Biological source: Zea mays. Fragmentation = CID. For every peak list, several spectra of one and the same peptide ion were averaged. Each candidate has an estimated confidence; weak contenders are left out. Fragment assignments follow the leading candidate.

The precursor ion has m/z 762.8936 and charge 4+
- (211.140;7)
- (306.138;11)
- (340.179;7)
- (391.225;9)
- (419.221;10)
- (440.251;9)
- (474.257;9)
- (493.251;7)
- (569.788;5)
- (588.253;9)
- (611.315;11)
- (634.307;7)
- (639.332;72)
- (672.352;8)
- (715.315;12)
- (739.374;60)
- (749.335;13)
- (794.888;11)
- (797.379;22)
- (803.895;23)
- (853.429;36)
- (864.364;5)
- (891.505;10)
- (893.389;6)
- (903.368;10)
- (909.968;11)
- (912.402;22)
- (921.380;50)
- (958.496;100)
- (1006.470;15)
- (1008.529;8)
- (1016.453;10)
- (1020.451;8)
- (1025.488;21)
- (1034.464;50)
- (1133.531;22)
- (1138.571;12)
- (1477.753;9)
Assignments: 211.140 is int PI, 306.138 is b3, 340.179 is int PEI, 391.225 is a4, 419.221 is b4, 474.257 is y4, 493.251 is y13^3+, 569.788 is y10^2+, 611.315 is y5, 634.307 is b6, 639.332 is y17^3+, 672.352 is y18^3+, 739.374 is y13^2+, 749.335 is b7, 794.888 is y14-H2O^2+, 797.379 is y7, 803.895 is y14^2+, 853.429 is y15^2+, 864.364 is b8, 893.389 is a9, 903.368 is b9-H2O, 909.968 is y16^2+, 912.402 is y8, 921.380 is b9, 958.496 is y17^2+, 1006.470 is a10, 1016.453 is b10-H2O, 1025.488 is y9, 1034.464 is b10, 1133.531 is b11, 1138.571 is y10, 1477.753 is y13
Call: YAAISQDN[+0.9840]GLVPIVEPEILLDGEHGIER
Certainty: firm
Intensity explained: 92%
Residues the ladder does not order: Y1-A3, S5-Q6, P16-I18, G22-E23, G25-R28